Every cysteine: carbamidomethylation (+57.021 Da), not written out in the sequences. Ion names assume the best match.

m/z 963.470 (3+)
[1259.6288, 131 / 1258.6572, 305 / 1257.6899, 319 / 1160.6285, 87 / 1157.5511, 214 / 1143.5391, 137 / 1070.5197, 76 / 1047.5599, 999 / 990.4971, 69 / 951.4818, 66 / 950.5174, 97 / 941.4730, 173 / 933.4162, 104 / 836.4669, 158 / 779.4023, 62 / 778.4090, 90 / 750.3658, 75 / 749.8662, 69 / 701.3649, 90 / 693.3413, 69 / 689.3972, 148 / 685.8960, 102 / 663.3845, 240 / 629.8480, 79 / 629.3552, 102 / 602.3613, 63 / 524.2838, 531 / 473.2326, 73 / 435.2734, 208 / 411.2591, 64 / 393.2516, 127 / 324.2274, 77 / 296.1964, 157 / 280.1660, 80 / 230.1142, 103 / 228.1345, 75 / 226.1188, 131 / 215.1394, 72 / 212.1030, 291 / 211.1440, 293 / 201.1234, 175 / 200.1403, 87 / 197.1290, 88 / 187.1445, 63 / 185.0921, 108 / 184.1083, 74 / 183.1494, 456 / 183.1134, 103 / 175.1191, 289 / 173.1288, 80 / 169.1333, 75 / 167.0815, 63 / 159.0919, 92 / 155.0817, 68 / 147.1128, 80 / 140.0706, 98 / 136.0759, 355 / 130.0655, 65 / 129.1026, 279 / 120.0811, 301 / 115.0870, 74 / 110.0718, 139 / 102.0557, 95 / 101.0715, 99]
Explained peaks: 175.1191 -> y1, 435.2734 -> y3, 663.3845 -> y5, 778.4090 -> y6, 941.4730 -> y7, 1070.5197 -> y8, 1157.5511 -> y9, 230.1142 -> b2, 212.1030 -> b2-H2O, 933.4162 -> b8-NH3, 1143.5391 -> b10-NH3, 693.3413 -> b12-NH3^2, 750.3658 -> b13-H2O^2, 101.0715 -> a1, 324.2274 -> int. PLL, 102.0557 -> imm. E, 120.0811 -> imm. F, 136.0759 -> imm. Y
Best hit: QTYGNTREPLLEN(+0.98)LTSEYDLDLFR
Assignment confidence: 70%
Alternative assignments: QTYGN(+0.98)TREPLLENLTSEYDLDLFR 15%
Observed mass: 2887.388 Da

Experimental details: Organism(s): Homo sapiens. The sample: material: peripheral blood mononuclear cells; treatment: inflammatory stimulation plus dexamethasone; extract: nuclear proteins; method: Q Exactive LC-MS/MS. Proteins were subjected to digestion with trypsin. Fragmentation type: HCD.